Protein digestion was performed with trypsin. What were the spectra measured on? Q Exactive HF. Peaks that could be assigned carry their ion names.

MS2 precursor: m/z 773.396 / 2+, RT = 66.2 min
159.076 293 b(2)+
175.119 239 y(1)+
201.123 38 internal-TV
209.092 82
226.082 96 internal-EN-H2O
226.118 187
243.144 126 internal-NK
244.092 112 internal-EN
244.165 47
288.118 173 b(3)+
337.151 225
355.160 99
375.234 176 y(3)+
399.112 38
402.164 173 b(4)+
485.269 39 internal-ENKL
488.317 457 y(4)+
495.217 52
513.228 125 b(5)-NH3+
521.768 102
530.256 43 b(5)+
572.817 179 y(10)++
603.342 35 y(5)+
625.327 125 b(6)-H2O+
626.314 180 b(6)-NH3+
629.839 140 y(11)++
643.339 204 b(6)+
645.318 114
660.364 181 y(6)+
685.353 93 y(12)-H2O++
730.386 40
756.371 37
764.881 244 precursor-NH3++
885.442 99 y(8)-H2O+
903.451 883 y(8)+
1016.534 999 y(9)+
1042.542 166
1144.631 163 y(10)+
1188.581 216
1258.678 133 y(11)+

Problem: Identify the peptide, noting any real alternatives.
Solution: SAENKLENGDITVR, 99%

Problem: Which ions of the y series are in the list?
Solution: y1, y3, y4, y5, y6, y8, y9, y10 and y11.